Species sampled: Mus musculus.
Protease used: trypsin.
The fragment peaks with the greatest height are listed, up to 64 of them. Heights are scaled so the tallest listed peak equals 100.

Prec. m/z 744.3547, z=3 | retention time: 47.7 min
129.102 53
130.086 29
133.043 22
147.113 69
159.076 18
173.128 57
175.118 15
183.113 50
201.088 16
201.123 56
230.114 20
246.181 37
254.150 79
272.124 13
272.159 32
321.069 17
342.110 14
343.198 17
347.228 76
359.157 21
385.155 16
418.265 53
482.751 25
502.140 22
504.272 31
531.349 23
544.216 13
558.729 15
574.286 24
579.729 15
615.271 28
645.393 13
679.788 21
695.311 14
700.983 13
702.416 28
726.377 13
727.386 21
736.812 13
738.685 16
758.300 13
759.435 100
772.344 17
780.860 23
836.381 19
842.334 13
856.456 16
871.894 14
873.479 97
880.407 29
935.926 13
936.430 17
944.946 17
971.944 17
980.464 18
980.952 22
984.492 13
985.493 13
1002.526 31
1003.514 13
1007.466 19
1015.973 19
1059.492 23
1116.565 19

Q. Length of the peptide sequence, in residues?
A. Number of residues: 21.

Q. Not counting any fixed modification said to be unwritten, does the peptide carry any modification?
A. Yes. Modification(s): trioxidation on C10.

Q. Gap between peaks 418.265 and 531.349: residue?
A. Gap 113.084: leucine or isoleucine (L/I), residue mass 113.084.

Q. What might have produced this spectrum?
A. LSAAEAQHRC[+47.9847]NENGGNLATVK
Assignment confidence: good

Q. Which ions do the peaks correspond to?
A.
129.102  y1-H2O
130.086  y1-NH3
147.113  y1
159.076  internal SA
173.128  a2
183.113  b2-H2O
201.088  internal AE
201.123  b2
230.114  internal SAA
246.181  y2
254.150  b3-H2O
272.124  internal AAE
272.159  b3
343.198  b4
347.228  y3
359.157  internal SAAE
418.265  y4
482.751  b9²⁺
531.349  y5
615.271  b11²⁺
645.393  y6
679.788  b12²⁺
702.416  y7
736.812  b13²⁺
738.685  parent-NH3³⁺
759.435  y8
772.344  y14-NH3²⁺
780.860  y14²⁺
836.381  y15-NH3²⁺
842.334  b16-NH3²⁺
856.456  y9-NH3
871.894  y16-NH3²⁺
873.479  y9
880.407  y16²⁺
935.926  y17-H2O²⁺
936.430  y17-NH3²⁺
971.944  y18-NH3²⁺
980.464  y18²⁺
985.493  y10-NH3
1002.526  y10
1007.466  y19-NH3²⁺
1015.973  y19²⁺
1059.492  y20²⁺
1116.565  y11

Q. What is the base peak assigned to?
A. Assignment for m/z 759.435: y8, i.e. the last 8 residues (GGNLATVK), charge 1+.